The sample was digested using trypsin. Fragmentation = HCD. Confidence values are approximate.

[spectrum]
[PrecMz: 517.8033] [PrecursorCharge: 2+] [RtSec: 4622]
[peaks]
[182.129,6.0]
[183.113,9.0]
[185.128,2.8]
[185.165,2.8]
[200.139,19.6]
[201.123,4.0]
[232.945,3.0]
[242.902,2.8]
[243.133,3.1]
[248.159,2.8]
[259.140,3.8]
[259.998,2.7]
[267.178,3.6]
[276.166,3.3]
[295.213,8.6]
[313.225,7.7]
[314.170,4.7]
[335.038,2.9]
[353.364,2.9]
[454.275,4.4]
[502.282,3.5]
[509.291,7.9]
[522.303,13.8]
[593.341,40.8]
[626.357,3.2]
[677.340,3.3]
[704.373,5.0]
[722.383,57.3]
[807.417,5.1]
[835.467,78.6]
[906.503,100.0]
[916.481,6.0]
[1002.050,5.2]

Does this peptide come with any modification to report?
No, none.

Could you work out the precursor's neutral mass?
From (m/z − 1.00728) × 2 we get 1033.592 Da.

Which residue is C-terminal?
The residue is arginine (R).

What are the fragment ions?
276.166 = y2 +TR, 522.303 = y4 +FV, 593.341 = y5 +A, 722.383 = y6 +E, 835.467 = y7 +I, 906.503 = y8 +A, 200.139 = b2 +KA, 313.225 = b3 +I, 259.140 = y2-NH3, 704.373 = y6-H2O, 182.129 = b2-H2O, 183.113 = b2-NH3, 295.213 = b3-H2O, 509.291 = prec-NH3^2, 185.128 = int(AI), 201.123 = int(VT), 243.133 = int(IE), 314.170 = int(AIE)

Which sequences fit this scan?
KAIEAFVTR (confidence 0.99)

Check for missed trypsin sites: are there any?
1: after K1.

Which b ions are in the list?
b2 and b3.

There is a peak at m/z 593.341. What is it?
The peak at m/z 593.341 belongs to y5, i.e. the last 5 residues (AFVTR), charge 1+.